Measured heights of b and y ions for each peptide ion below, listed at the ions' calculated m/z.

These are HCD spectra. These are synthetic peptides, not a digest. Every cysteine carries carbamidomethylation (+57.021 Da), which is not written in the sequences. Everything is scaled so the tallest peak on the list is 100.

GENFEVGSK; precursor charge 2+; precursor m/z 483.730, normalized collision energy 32
147.113 16 y1
187.071 72 b2
234.145 15 y2
291.166 88 y3
301.114 17 b3
333.676 4 y6 2+
390.235 76 y4
390.698 1 y7 2+
448.183 4 b4
519.277 59 y5
577.225 1 b5
666.346 59 y6
780.389 100 y7

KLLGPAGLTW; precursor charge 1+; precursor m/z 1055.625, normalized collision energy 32
306.145 26 y2
580.382 40 b6
637.403 38 b7
644.340 84 y6
701.362 68 y7
750.487 100 b8
814.446 33 y8
851.535 71 b9

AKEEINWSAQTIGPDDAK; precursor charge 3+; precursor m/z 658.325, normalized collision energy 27
147.113 5 y1
200.139 7 b2
218.150 9 y2
273.132 6 y5 2+
329.182 2 b3
333.177 5 y3
358.185 2 y7 2+
436.219 3 b7 2+
458.225 5 b4
472.738 2 y9 2+
479.735 2 b8 2+
515.254 2 b9 2+
545.257 23 y5
551.772 1 y11 2+
571.309 11 b5
602.278 100 y6
629.807 11 b11 2+
644.812 2 y12 2+
685.352 10 b6
686.349 3 b12 2+
715.362 41 y7
816.410 41 y8
871.431 11 b7
878.413 2 b16 2+
887.418 2 y16 2+
944.468 13 y9
958.463 11 b8
1015.505 9 y10
1029.500 11 b9
1102.537 8 y11
1157.559 6 b10
1258.606 6 b11

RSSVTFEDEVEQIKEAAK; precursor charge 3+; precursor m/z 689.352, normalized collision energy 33
147.113 49 y1
218.150 26 y2
244.140 2 b2
266.148 3 b5 2+
273.666 1 y5 2+
289.187 31 y3
330.208 1 y6 2+
331.172 8 b3
339.682 2 b6 2+
394.237 8 y7 2+
404.203 11 b7 2+
418.230 35 y4
430.241 41 b4
458.759 22 y8 2+
461.717 14 b8 2+
508.293 26 y9 2+
526.238 19 b9 2+
531.289 74 b5
546.325 56 y5
572.814 12 y10 2+
575.772 8 b10 2+
630.328 10 y11 2+
640.294 6 b11 2+
659.409 39 y6
678.357 67 b6
694.849 3 y12 2+
704.323 3 b12 2+
760.865 2 b13 2+
768.383 2 y13 2+
787.467 35 y7
807.400 44 b7
818.907 1 y14 2+
889.434 15 b15 2+
911.957 1 y16 2+
916.510 73 y8
922.427 78 b8
924.952 9 b16 2+
955.473 1 y17 2+
960.471 3 b17 2+
1015.578 20 y9
1051.469 100 b9
1144.621 5 y10
1150.537 22 b10
1259.648 10 y11
1279.580 16 b11
1388.690 3 y12
1407.639 11 b12
1520.723 8 b13
1535.759 1 y13

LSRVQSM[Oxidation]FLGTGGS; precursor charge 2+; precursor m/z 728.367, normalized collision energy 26
106.050 6 y1
163.071 9 y2
201.123 1 b2
220.093 16 y3
321.140 30 y4
357.224 9 b3
378.162 66 y5
409.713 7 b7 2+
456.293 9 b4
483.247 31 b8 2+
491.246 23 y6
539.789 21 b9 2+
568.300 22 b10 2+
584.352 42 b5
618.824 33 b11 2+
638.314 38 y7
647.335 19 b12 2+
671.383 9 b6
675.845 22 b13 2+
785.350 3 y8
818.419 25 b7
872.382 7 y9
965.487 38 b8
1000.440 2 y10
1078.571 100 b9
1099.509 1 y11
1135.593 32 b10
1236.641 18 b11
1255.610 2 y12
1293.662 4 b12

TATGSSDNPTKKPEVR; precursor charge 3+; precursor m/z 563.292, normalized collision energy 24
173.092 27 b2
274.140 5 b3
274.187 4 y2
534.812 3 y9 2+
592.325 2 y10 2+
635.841 6 y11 2+
679.357 11 y12 2+
707.868 33 y13 2+
758.392 100 y14 2+
793.910 5 y15 2+

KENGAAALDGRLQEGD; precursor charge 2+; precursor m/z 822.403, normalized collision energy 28
258.145 12 b2
372.188 16 b3
500.246 25 b5
561.251 9 y5
571.283 26 b6
642.321 26 b7
662.852 32 b13 2+
727.373 47 b14 2+
755.405 31 b8
755.884 23 b15 2+
758.355 9 y15 2+
774.374 100 y7
870.432 59 b9
889.401 52 y8
1002.485 45 y9
1073.522 60 y10
1144.559 55 y11
1215.596 10 y12
1272.618 21 y13
1515.703 13 y15

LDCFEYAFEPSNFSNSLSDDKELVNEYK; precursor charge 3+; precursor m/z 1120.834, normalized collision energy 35
147.113 31 y1
220.113 4 y3 2+
229.118 43 b2
310.176 89 y2
389.149 100 b3
439.219 21 y3
553.262 94 y4
652.330 40 y5
665.260 12 b5
670.322 10 y11 2+
765.414 33 y6
828.323 4 b6
870.918 4 y15 2+
894.457 19 y7
899.360 4 b7
944.452 5 y16 2+
1001.474 3 y17 2+
1022.552 18 y8
1093.516 15 y19 2+
1137.579 19 y9
1231.572 3 y21 2+
1252.606 6 y10
1339.638 22 y11
1404.621 3 b24 2+
1452.722 10 y12
1539.754 9 y13
1653.797 5 y14
1740.829 9 y15

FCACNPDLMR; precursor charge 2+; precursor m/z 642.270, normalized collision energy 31
175.119 9 y1
306.159 7 y2
308.106 27 b2
379.143 8 b3
419.243 17 y3
534.270 5 y4
568.736 2 y9 2+
631.323 51 y5
745.366 24 y6
905.397 45 y7
976.434 100 y8
1136.465 9 y9

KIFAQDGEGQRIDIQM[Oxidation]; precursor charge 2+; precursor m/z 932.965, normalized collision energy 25
166.053 24 y1
242.186 13 b2
294.112 32 y2
389.255 16 b3
407.196 26 y3
460.292 14 b4
703.377 55 b6
729.870 30 b13 2+
786.412 31 b14 2+
812.375 23 y14 2+
850.442 100 b15 2+
868.917 16 y15 2+
889.441 22 b8
976.488 31 y8
1162.552 49 y10
1277.579 20 y11

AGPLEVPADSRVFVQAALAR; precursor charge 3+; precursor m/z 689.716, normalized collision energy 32
129.066 1 b2
175.119 4 y1
226.119 9 b3
246.156 1 y2
339.203 2 b4
468.245 4 b5
567.314 1 b6
609.359 31 y11 2+
629.373 1 y6
666.873 2 y12 2+
702.391 1 y13 2+
750.918 100 y14 2+
800.452 40 y15 2+
864.973 46 y16 2+
875.510 1 y8
921.515 15 y17 2+
970.042 2 y18 2+
974.578 1 y9

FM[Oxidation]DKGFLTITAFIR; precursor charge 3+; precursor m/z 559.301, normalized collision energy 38
175.119 26 y1
288.203 6 y2
295.111 7 b2
304.182 1 y5 2+
371.665 1 b6 2+
410.138 4 b3
435.271 23 y3
478.731 1 b8 2+
506.309 40 y4
538.233 2 b4
585.797 1 b10 2+
595.254 3 b5
607.356 100 y5
720.440 29 y6
742.323 10 b6
821.488 20 y7
855.407 4 b7
934.572 2 y8
956.455 5 b8
1138.662 1 y10

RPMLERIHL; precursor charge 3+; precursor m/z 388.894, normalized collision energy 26
132.102 19 y1
254.161 5 b2
269.161 7 y2
269.677 3 y4 2+
382.245 1 y3
385.202 10 b3
392.218 40 b6 2+
448.760 22 b7 2+
498.286 4 b4
504.787 8 y8 2+
517.290 100 b8 2+
538.346 3 y4
627.328 4 b5
667.389 5 y5
780.473 3 y6
896.513 1 b7
911.513 2 y7
1008.566 3 y8

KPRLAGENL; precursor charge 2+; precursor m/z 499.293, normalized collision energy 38
132.102 31 y1
226.155 4 b2
246.145 14 y2
283.692 2 b5 2+
312.203 5 b6 2+
376.724 19 b7 2+
382.256 10 b3
433.746 17 b8 2+
566.377 11 b5
623.399 27 b6
752.441 100 b7
772.431 11 y7
866.484 54 b8
869.484 94 y8